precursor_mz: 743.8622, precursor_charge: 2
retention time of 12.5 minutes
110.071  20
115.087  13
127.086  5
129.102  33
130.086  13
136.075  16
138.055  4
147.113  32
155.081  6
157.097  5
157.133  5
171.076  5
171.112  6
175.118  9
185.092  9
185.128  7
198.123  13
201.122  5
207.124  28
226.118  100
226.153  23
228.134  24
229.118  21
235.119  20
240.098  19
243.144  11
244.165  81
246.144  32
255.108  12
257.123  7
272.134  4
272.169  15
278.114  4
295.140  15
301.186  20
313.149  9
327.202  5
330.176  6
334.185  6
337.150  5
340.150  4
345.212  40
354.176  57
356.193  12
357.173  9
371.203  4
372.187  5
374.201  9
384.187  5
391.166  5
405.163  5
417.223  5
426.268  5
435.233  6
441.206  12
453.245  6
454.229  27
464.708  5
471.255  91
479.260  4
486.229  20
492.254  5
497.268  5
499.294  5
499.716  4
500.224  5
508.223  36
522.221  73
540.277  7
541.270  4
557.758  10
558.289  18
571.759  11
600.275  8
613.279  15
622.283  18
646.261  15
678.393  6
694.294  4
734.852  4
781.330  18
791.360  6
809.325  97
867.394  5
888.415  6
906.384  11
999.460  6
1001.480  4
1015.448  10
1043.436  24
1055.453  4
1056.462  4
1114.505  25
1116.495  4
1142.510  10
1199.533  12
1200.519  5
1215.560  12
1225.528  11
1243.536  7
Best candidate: DRVDCGYPHVTPK [0.99]
Molecular formula: C64H99N19O20S
Error: +4.3 ppm
Matched intensity: 52%
Neutral mass: 1485.710 Da
Residues the ladder does not order: D1-R2, C5-G6
Assigned peaks:
- immonium H, 110.071
- y1-H2O+, 129.102
- y1-NH3+, 130.086
- immonium Y, 136.075
- y1+, 147.113
- int VT, 201.122
- int PH-CO, 207.124
- y2-H2O+, 226.153
- int PH, 235.119
- y2+, 244.165
- b2-NH3+, 255.108
- b2+, 272.134
- y3-H2O+, 327.202
- int PHV, 334.185
- y3+, 345.212
- b3-NH3+, 354.176
- b3+, 371.203
- b7++, 405.163
- y4-H2O+, 426.268
- int PHVT, 435.233
- b4+, 486.229
- b9++, 522.221
- b10++, 571.759
- b11-H2O++, 613.279
- b11++, 622.283
- b6+, 646.261
- y6+, 678.393
- precursor-H2O++, 734.852
- a7+, 781.330
- b7+, 809.325
- b8+, 906.384
- y9+, 1001.480
- b9+, 1043.436
- a10+, 1114.505
- y10+, 1116.495
- b10+, 1142.510
- y11+, 1215.560
- b11-H2O+, 1225.528
- b11+, 1243.536

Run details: Organism(s): Homo sapiens. The proteins were cleaved with trypsin. MS/MS on Q Exactive, fragmentation by HCD.